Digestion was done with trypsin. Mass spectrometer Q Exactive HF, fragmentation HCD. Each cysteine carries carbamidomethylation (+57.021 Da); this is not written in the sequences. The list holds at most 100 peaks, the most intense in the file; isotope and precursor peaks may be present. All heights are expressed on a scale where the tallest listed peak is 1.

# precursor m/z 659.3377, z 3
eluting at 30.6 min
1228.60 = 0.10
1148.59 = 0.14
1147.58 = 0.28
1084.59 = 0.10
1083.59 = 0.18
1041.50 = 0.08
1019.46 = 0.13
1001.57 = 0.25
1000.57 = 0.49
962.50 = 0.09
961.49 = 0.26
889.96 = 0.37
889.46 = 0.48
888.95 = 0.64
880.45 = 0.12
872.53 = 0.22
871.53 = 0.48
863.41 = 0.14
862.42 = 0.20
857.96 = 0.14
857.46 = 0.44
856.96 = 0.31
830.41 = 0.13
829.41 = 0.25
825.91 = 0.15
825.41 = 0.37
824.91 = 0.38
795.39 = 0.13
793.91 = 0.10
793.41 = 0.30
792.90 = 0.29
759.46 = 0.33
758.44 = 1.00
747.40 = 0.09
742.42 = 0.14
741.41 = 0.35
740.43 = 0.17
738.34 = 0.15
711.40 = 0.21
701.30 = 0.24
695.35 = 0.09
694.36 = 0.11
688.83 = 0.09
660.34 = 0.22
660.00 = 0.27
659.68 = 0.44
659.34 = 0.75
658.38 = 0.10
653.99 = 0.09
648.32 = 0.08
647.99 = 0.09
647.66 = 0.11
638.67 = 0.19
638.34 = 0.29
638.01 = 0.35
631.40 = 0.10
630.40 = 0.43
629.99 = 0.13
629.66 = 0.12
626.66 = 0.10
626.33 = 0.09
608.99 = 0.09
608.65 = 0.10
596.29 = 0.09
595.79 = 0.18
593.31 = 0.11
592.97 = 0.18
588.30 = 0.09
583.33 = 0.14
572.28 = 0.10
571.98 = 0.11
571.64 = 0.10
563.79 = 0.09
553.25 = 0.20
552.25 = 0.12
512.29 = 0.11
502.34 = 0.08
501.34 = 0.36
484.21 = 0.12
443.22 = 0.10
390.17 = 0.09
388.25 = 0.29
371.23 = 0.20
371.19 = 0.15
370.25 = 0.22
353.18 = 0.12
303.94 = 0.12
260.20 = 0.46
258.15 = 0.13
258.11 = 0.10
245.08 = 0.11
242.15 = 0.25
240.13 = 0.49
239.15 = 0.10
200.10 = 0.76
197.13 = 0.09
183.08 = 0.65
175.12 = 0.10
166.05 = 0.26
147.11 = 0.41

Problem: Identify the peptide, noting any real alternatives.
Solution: AQKDEEKM[Oxidation]EIQEIQLK
Probability correct: 0.99

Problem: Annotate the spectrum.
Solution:
- y6+, 758.44
- b2+, 200.10
- precursor+++, 659.34
- b2-NH3+, 183.08
- y14++, 888.95
- internal EK-H2O, 240.13
- y8+, 1000.57
- y14++ iso1, 889.46
- y7+, 871.53
- y2+, 260.20
- precursor+++ iso1, 659.68
- y14-CH4SO++ iso1, 857.46
- y1+, 147.11
- y13++, 824.91
- y13++ iso1, 825.41
- y14++ iso2, 889.96
- y4+, 501.34
- precursor-CH4SO+++, 638.01
- y6-NH3+, 741.41
- y14-CH4SO++, 856.96
- precursor-CH4SO+++ iso1, 638.34
- y13-CH4SO++, 792.90
- y3+, 388.25
- y9+, 1147.58
- internal IQ, 242.15
- b7+, 829.41
- y8+ iso1, 1001.57
- b6+, 701.30
- y7+ iso1, 872.53
- y3-H2O+, 370.25
- y3-NH3+, 371.23
- b9++, 553.25
- precursor-CH4SO+++ iso2, 638.67
- y14+++, 592.97
- y6-H2O+, 740.43
- b12++, 738.34
- y13++ iso2, 825.91
- internal EIQ, 371.19
- y9+ iso1, 1148.59
- y6-NH3+ iso1, 742.42
- y14-CH4SO++ iso2, 857.96
- internal EK, 258.15
- b7+ iso1, 830.41
- y14-NH3++, 880.45
- internal EIQ-H2O, 353.18
- y14+++ iso1, 593.31
- internal DE, 245.08
- y11-NH3++, 694.36
- b5+, 572.28
- internal QE, 258.11
- b4+, 443.22
- y4+ iso1, 502.34